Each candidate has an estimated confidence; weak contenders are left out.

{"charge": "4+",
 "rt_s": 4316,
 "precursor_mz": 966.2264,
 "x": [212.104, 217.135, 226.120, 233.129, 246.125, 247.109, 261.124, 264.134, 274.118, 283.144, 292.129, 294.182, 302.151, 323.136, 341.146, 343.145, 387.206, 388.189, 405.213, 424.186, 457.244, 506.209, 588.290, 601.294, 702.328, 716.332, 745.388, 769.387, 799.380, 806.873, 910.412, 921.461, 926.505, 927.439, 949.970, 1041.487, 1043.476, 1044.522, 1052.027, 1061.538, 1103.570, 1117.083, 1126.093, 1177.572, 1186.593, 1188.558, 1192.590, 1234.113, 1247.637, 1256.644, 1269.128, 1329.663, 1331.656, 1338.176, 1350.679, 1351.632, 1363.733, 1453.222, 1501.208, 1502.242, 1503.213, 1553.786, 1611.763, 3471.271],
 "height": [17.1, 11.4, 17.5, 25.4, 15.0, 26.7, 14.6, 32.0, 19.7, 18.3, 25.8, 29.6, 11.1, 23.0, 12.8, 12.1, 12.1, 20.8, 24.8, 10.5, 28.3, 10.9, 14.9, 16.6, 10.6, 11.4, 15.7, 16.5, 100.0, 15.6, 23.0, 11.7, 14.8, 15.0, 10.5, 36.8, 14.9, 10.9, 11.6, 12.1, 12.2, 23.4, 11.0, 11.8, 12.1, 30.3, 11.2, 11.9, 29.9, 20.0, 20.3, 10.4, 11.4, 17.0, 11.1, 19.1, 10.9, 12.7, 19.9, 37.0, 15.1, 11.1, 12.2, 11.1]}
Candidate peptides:
1. QYIVDNKPFGYPFDRPVTLPYYFNQPNMYFK - fairly high, 90%
Formula: C187H257N41O47S; Theoretical neutral mass: 3860.8701 Da; Precursor error: +1.6 ppm; Matched intensity: 59%; Bond coverage: 14 of 30; Protein match: Arylphorin (LOC113516268, Q24995); Protein's organism: Galleria mellonella; Residues the ladder does not order: Q1-Y2, V4-K7, P8-Y11, P12-L19, P20-Y21, F30-K31
Ions assigned: int(PN) = 212.104, int(QP) = 226.120, int(YP-CO) = 233.129, int(YP) = 261.124, a2 = 264.134, b2-H2O = 274.118, b2 = 292.129, y2 = 294.182, int(PFG) = 302.151, int(PNM) = 343.145, b3-H2O = 387.206, b3-NH3 = 388.189, b3 = 405.213, int(PYY) = 424.186, y3 = 457.244, int(PNMY) = 506.209, y4 = 588.290, b5-H2O = 601.294, y5 = 702.328, b6-NH3 = 716.332, y6 = 799.380, y7-NH3 = 910.412, y7 = 927.439, y8 = 1041.487, b19-H2O^2 = 1117.083, b19^2 = 1126.093, y9 = 1188.558, b21-NH3^2 = 1247.637, y20^2 = 1269.128, y10 = 1351.632, y24^2 = 1501.208

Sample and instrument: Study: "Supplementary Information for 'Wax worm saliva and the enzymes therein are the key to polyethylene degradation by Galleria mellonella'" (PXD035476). The sample was obtained from Galleria mellonella. The proteins were cleaved with trypsin. These spectra were measured on Q Exactive HF.